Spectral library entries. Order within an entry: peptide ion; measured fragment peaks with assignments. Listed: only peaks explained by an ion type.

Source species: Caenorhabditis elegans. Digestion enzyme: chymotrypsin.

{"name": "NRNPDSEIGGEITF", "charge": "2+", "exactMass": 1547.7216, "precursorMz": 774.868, "mz": [143.118, 166.086, 171.113, 187.072, 187.144, 197.129, 212.103, 215.139, 228.134, 243.134, 244.093, 249.124, 254.125, 267.134, 271.152, 300.120, 357.177, 362.209, 385.195, 398.174, 401.203, 407.178, 483.230, 492.232, 511.737, 520.741, 542.248, 580.245, 585.263, 597.275, 666.292, 684.308, 785.353, 813.350, 898.439, 926.434, 955.459, 983.455, 1023.447, 1040.477, 1141.524, 1151.508, 1152.491, 1169.519, 1254.607, 1282.603, 1365.644], "ab": [1, 15, 2, 5, 3, 4, 2, 12, 3, 3, 15, 9, 5, 28, 4, 1, 5, 1, 10, 4, 2, 3, 3, 3, 2, 2, 2, 2, 3, 16, 2, 5, 10, 47, 12, 23, 2, 11, 3, 21, 30, 2, 6, 100, 17, 10, 2], "annotation": ["IG-CO internal", "y1", "IG internal", "GE internal", "IT-CO internal", "IT-H2O internal", "NP internal", "IT internal", "IGG internal", "EI internal", "GGE internal", "y2-H2O", "b2-NH3", "y2", "b2", "PDS internal", "EIGG internal", "y3-H2O", "b3", "b7-H2O^2", "GEIT internal", "b7^2", "b9-H2O^2", "b9^2", "b10-H2O^2", "b10^2", "PDSEI internal", "b5-NH3", "b11^2", "b5", "b6-H2O", "b6", "a7", "b7", "a8", "b8", "a9", "b9", "b10-NH3", "b10", "a11", "b11-H2O", "b11-NH3", "b11", "a12", "b12", "b13-H2O"]}
Probability correct: 0.99

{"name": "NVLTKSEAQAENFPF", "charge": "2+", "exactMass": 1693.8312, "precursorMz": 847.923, "mz": [166.086, 186.124, 200.103, 214.119, 216.098, 230.150, 234.124, 244.092, 245.129, 262.119, 263.139, 299.209, 315.130, 327.203, 410.207, 410.237, 416.179, 428.251, 443.190, 462.201, 556.348, 643.374, 754.407, 772.420, 843.458, 971.522, 1285.640, 1432.709], "ab": [2, 39, 3, 26, 2, 5, 3, 3, 3, 4, 100, 2, 4, 10, 6, 2, 2, 5, 2, 2, 2, 3, 2, 3, 4, 3, 5, 3], "annotation": ["y1", "a2", "AQ internal", "b2", "EN-CO internal", "TK internal", "NF-CO internal", "EN internal", "y2-H2O", "NF internal", "y2", "a3", "AEN internal", "b3", "y3", "b4-H2O", "SEAQ internal", "b4", "QAEN internal", "AENF internal", "b5", "b6", "b7-H2O", "b7", "b8", "b9", "b12", "b13"]}
Probability correct: 0.99

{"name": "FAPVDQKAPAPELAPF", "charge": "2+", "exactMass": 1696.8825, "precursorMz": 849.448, "mz": [166.086, 191.118, 219.112, 263.139, 298.142, 312.156, 316.166, 334.176, 340.187, 395.193, 411.225, 415.234, 440.215, 508.277, 568.310, 579.315, 639.348, 658.320, 673.356, 829.455, 839.444, 857.454, 1025.547, 1251.637, 1364.726, 1435.763], "ab": [2, 7, 3, 100, 2, 10, 4, 6, 12, 5, 12, 3, 9, 3, 10, 10, 11, 3, 2, 2, 6, 9, 3, 3, 2, 4], "annotation": ["y1", "a2", "b2", "y2", "APE internal", "PVD internal", "b3", "y3", "PEL internal", "PAPE internal", "APEL internal", "b4", "PVDQ internal", "PAPEL internal", "PVDQK internal", "PAPELA internal", "PVDQKA internal", "b6", "y6", "a8", "b8-H2O", "b8", "b10", "b12", "b13", "b14"]}
Probability correct: 0.99

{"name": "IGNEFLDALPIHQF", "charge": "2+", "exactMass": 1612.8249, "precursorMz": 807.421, "mz": [166.087, 171.113, 276.134, 277.118, 285.156, 294.145, 300.155, 301.114, 348.203, 379.209, 386.202, 391.162, 397.209, 414.200, 431.204, 448.184, 476.262, 624.314, 641.342, 754.426, 825.462, 940.489, 1053.577, 1200.639], "ab": [5, 10, 8, 28, 26, 11, 8, 28, 32, 64, 10, 9, 9, 11, 83, 9, 17, 13, 100, 18, 19, 44, 21, 12], "annotation": ["y1", "b2", "y2-H2O", "y2-NH3", "b3", "y2", "LDA internal", "GNE internal", "PIH internal", "IHQ internal", "a4", "NEF internal", "DALP internal", "b4", "y3", "GNEF internal", "PIHQ internal", "y5-NH3", "y5", "y6", "y7", "y8", "y9", "y10"]}
Probability correct: 0.99

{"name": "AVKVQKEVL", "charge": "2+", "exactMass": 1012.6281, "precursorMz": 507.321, "mz": [102.055, 132.102, 143.118, 171.113, 231.171, 299.208, 368.194, 370.282, 380.266, 386.204, 398.277, 455.298, 470.298, 485.273, 488.309, 526.336, 598.357, 616.367, 654.429, 715.436, 755.479, 765.463, 783.473, 825.520, 826.506, 843.531, 854.547, 882.542, 942.600], "ab": [4, 21, 100, 30, 25, 8, 7, 3, 13, 16, 33, 3, 3, 50, 30, 12, 12, 14, 5, 16, 10, 26, 29, 3, 11, 70, 22, 14, 8], "annotation": ["immonium E", "y1", "a2", "b2", "y2", "b3", "QKE-H2O internal", "a4", "b4-H2O", "QKE internal", "b4", "VKVQ internal", "y4-H2O", "VQKE internal", "y4", "b5", "y5-H2O", "y5", "b6", "y6", "a7", "b7-H2O", "b7", "y7-H2O", "y7-NH3", "y7", "a8", "b8", "y8"]}
Probability correct: 0.99

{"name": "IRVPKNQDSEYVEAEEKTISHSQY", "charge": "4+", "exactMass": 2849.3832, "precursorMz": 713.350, "mz": [182.081, 215.139, 216.098, 225.098, 226.154, 235.144, 243.108, 253.166, 263.139, 270.193, 292.129, 300.156, 314.099, 330.131, 332.109, 341.266, 369.262, 380.146, 397.172, 440.190, 466.315, 495.172, 534.232, 575.801, 594.410, 603.254, 621.263, 690.443, 691.424, 708.452, 734.349, 817.389, 835.397, 842.405, 933.523, 951.539, 963.492, 1092.537, 1150.583, 1167.614, 1221.581, 1262.633, 1292.618, 1302.685, 1312.663, 1330.679, 1401.748, 1421.668, 1429.748, 1541.772, 1558.791, 1629.822, 1758.861, 1887.925, 2014.904, 2652.305], "ab": [25, 17, 47, 30, 22, 25, 14, 70, 17, 56, 50, 17, 15, 14, 17, 25, 100, 34, 20, 15, 17, 22, 26, 20, 79, 14, 39, 27, 14, 55, 21, 26, 61, 24, 23, 89, 23, 25, 22, 67, 24, 26, 21, 58, 34, 79, 17, 24, 50, 28, 50, 32, 21, 20, 14, 21], "annotation": ["y1", "TI internal", "SQ internal", "SH internal", "PK internal", "YV-CO internal", "NQ internal", "b2-NH3", "YV internal", "b2", "y2-H2O", "VEA internal", "DSE-H2O internal", "EAE internal", "DSE internal", "a3", "b3", "y3-NH3", "y3", "SHSQ internal", "b4", "DSEY internal", "y4", "b10-NH3^2", "b5", "y5-H2O", "y5", "b6-H2O", "b6-NH3", "b6", "y6", "y7-H2O", "y7", "y14^2", "b8-H2O", "b8", "y8", "y9", "b10-NH3", "b10", "y10", "b22-NH3^2", "y11", "a11", "b11-H2O", "b11", "a12", "y12", "b12", "b13-NH3", "b13", "b14", "b15", "b16", "y17", "b23-NH3"]}
Probability correct: 0.98